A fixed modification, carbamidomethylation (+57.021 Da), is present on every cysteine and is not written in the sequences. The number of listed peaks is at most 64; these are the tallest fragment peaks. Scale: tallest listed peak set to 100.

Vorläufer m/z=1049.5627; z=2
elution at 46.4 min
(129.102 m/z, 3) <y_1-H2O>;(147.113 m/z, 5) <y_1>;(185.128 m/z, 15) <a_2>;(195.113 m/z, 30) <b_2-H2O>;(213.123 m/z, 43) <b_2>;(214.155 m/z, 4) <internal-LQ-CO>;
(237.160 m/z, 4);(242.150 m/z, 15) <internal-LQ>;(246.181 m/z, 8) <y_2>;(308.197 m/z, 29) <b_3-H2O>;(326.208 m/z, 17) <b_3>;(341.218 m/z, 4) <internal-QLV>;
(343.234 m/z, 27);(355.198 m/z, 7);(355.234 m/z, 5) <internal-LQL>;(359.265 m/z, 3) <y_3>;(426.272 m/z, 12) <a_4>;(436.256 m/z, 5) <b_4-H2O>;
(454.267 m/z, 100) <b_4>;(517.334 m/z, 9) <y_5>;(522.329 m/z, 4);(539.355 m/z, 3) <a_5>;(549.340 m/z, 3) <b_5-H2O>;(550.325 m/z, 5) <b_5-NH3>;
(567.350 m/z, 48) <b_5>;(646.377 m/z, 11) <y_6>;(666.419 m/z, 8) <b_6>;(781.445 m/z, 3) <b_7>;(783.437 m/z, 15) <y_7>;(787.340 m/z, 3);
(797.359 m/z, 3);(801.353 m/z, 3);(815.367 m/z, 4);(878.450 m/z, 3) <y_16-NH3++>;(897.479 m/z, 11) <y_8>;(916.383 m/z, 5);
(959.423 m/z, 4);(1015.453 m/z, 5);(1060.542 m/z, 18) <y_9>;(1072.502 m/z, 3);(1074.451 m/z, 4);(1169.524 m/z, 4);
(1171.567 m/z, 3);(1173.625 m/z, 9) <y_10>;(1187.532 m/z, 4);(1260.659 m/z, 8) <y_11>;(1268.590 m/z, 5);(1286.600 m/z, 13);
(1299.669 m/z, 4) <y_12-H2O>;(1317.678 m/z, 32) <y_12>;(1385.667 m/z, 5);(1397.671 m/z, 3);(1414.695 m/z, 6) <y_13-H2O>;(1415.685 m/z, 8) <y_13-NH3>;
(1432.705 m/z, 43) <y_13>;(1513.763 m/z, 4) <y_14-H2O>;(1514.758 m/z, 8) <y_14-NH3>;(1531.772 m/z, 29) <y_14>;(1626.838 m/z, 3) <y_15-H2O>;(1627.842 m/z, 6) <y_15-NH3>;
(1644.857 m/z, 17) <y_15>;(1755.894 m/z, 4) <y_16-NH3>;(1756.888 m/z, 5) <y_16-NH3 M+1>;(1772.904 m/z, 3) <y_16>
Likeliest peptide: [Delta:H(2)C(2)]-VSLQLVDGSIYNHEGTIVK (prob. 0.80)

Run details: Sampled organism(s): Prevotella intermedia ATCC 25611 = DSM 20706. Sample details: strain: ATCC 25611. Proteolysis: trypsin. Mass spectrometer used: Orbitrap Fusion Lumos.